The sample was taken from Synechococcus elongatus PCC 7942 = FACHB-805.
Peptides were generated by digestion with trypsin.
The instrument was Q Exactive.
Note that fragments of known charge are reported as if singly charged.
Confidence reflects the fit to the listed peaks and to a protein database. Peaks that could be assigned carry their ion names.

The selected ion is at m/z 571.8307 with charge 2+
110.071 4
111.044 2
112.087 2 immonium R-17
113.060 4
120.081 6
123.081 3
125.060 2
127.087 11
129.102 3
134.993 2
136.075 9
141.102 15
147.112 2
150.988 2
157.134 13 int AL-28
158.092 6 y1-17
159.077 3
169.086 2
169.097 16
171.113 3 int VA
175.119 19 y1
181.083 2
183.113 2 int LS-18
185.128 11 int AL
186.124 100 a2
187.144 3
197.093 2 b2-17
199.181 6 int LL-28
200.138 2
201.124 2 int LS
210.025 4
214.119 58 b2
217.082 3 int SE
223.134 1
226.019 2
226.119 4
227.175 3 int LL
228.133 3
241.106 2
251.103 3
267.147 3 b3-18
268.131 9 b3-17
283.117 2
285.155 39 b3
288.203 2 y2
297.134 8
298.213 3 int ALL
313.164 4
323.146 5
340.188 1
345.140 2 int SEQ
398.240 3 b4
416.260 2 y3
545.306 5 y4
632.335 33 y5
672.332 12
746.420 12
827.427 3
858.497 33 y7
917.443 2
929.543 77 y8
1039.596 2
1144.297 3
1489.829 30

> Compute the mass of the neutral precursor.
Result 1141.647 Da; calc: (m/z − 1.00728) × 2.

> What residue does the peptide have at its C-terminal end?
That is arginine (R).

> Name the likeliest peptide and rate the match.
NVALLSEQIR
Confidence: 0.99
Runners-up: none close

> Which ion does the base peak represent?
You are looking at a2 at m/z 186.124, which corresponds to the first 2 residues (NV), charge 1+, minus CO.

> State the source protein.
1-deoxy-D-xylulose 5-phosphate reductoisomerase (dxr, Q31N26), residues 38 to 47.

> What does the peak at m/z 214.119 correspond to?
m/z 214.119, ion b2, the first 2 residues (NV), charge 1+.